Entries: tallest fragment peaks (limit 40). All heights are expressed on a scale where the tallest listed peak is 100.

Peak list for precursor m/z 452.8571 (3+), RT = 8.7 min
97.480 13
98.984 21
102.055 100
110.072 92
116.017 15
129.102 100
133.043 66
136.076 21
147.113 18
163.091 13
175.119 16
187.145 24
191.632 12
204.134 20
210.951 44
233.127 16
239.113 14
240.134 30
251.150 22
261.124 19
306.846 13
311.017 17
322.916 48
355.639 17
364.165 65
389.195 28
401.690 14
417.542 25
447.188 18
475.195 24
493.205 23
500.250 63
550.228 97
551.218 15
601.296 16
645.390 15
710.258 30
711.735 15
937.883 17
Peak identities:
147.113 → y1
204.134 → y2
364.165 → y3
493.205 → y4
550.228 → y5
710.258 → y6
355.639 → y6^2
129.102 → y1-H2O
475.195 → y4-H2O
240.134 → b2-H2O
500.250 → b4-H2O
102.055 → a1
447.188 → parent-NH3^3
233.127 → internal-PY-CO
261.124 → internal-PY
133.043 → imm C(cam)
136.076 → imm Y
Assignment: EKPYEC(+57.02)GEC(+57.02)GK (prob. 99%)
Mods: carbamidomethylation on C6 and carbamidomethylation on C9
Molecular formula: C55H85N15O21S2
Calculated mass: 1355.5486 Da
Matched intensity: 59%
Bond coverage: 6 of 10
Precursor neutral mass: 1355.549 Da
Residues the ladder does not order: E1-E5

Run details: Species of origin: Homo sapiens. Sample conditions: strain: U2OS; extract: His10-SUMO-2 conjugate purification (denaturing). Fragmentation was carried out by HCD.